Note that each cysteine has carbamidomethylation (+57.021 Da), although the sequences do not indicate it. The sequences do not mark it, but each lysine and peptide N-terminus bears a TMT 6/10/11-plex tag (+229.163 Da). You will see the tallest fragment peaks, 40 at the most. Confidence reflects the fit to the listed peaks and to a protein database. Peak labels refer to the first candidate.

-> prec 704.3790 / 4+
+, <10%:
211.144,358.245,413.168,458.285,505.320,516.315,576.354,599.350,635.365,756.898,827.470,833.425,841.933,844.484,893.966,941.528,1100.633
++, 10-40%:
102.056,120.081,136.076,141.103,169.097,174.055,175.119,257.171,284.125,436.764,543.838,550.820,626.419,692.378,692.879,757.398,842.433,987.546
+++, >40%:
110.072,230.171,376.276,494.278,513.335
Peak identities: 102.056 is immonium E, 110.072 is immonium H, 120.081 is immonium F, 141.103 is int. PA-CO, 169.097 is int. PA, 211.144 is int. PL, 230.171 is intact tag, 257.171 is y(2)²⁺, 284.125 is int. PAD, 376.276 is y(1), 413.168 is int. PADE, 436.764 is b(5)²⁺, 494.278 is b(6)²⁺, 513.335 is y(2), 516.315 is b(2)-NH3, 550.820 is b(7)²⁺, 599.350 is b(8)²⁺, 626.419 is y(3), 692.378 is b(10)²⁺, 692.879 is b(10)²⁺+i, 756.898 is b(11)²⁺, 841.933 is b(13)-H2O²⁺, 842.433 is b(13)-NH3²⁺, 844.484 is y(4), 987.546 is b(6), 1100.633 is b(7)
Peptide candidates: {"RFPLEDIPADETSAAQW(+31.99)LHK": "90%"}
Formula: C121[13C]8H198N30[15N]2O38; Precursor error: +4.1 ppm; Intensity explained: 84%; Cleavages seen: 10 of 19; Organism: Mus musculus; Neutral mass: 2813.487 Da; Order not fixed by the main ion series: R1-E5, A9-D10, T12-Q16

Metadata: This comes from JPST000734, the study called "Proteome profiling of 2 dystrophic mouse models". The sample derives from Mus musculus. Sample details: strain: C57BL/6 background; material: tibialis anterior muscle; health: mixed: healthy and Duchenne muscular dystrophy models; time: 80 weeks of age; multiplexed genotypes: wild type, mdx, mdx52 (3 mice each); fraction: IEF fraction 72. Digested with trypsin. Instrument: Q Exactive, HCD.